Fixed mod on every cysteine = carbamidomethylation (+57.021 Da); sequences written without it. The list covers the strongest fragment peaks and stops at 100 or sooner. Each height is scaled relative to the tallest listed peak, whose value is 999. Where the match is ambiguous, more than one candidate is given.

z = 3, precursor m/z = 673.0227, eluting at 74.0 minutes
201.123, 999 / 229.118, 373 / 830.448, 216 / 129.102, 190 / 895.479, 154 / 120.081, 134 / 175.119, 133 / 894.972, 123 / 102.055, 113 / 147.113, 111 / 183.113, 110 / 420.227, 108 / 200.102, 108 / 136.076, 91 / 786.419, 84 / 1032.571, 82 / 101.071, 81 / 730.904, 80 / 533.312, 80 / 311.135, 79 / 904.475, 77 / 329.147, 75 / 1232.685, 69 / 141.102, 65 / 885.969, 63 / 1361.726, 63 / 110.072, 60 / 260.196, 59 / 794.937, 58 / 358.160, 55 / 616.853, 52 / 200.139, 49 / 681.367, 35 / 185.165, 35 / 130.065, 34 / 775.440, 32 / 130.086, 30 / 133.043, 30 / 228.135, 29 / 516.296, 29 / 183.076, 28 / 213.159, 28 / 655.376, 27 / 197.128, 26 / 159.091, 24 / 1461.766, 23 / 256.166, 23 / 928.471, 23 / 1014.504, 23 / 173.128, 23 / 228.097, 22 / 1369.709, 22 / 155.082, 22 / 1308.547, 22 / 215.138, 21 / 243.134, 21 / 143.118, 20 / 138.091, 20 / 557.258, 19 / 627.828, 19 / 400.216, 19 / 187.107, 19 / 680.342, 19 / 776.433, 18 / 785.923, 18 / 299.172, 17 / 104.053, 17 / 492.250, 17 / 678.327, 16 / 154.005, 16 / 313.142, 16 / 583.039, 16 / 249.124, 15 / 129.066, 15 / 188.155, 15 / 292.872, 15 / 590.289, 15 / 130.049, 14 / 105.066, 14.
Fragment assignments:
y1 +K 147.113
y2 +L 260.196
y3 +C 420.227
y4 +L 533.312
y6 +EL 775.440
y7 +E 904.475
y8 +K 1032.571
y10 +SL 1232.685
y10(2+) 616.853
y11 +Q[Deamidated] 1361.726
y11(2+) 681.367
y12(2+) +V 730.904
y13(2+) +Q 794.937
y14(2+) +A 830.448
y15(2+) +E 894.972
b2 +DL 229.118
b3 +E 358.160
b5 +AQ 557.258
y1-H2O 129.102
y1-NH3 130.086
y13-H2O(2+) 785.923
y13-NH3(2+) 786.419
y15-H2O(2+) 885.969
a2 201.123
AQ internal 200.102
QV-CO internal 200.139
LE-CO internal 215.138
QV internal 228.135
LE internal 243.134
AQV internal 299.172
EAQ-H2O internal 311.135
EAQ internal 329.147
imm Q 101.071
imm E 102.055
imm C(cam) 133.043
y15(2+)+i 895.479
Sequence: DLEAQVQ[Deamidated]SLKEELLCLK, secure
Monoisotopic mass: 2016.0449 Da
Error: +0.7 ppm
Share of listed intensity explained: 74%
Bond coverage: 13 of 16
Species: Homo sapiens
Measured neutral mass: 2016.046 Da

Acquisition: Sample from Homo sapiens. Experimental condition: material: ejaculated spermatozoa. Precursor fragmentation: HCD.